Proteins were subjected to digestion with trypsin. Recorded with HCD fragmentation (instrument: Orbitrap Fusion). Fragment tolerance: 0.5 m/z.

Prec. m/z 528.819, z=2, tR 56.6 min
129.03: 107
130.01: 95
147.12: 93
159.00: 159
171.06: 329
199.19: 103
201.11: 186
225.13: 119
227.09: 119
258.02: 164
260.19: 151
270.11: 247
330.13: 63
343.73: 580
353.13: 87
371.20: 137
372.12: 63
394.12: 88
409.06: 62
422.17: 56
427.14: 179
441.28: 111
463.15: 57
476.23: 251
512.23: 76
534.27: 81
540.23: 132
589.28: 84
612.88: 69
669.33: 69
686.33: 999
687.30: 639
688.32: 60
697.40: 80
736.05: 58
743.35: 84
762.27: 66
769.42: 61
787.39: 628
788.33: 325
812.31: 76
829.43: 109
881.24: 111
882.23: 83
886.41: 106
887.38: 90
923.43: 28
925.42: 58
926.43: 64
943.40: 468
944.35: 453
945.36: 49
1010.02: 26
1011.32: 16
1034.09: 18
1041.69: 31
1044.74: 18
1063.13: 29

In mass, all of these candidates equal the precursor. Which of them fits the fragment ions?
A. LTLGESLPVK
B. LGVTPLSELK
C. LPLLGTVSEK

LGVTPLSELK, option B. The number of matched b and y ions is 4 for A, 13 for B and 2 for C.

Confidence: 99%
Fragment ions:
- 129.03: y1-H2O
- 147.12: y1
- 171.06: b2
- 260.19: y2
- 270.11: b3
- 343.73: y6++
- 353.13: b4-H2O
- 371.20: b4
- 394.12: y7++
- 476.23: y4
- 589.28: y5
- 669.33: y6-NH3
- 686.33: y6
- 787.39: y7
- 788.33: y7 isotope
- 886.41: y8
- 925.42: y9-H2O
- 926.43: y9-NH3
- 943.40: y9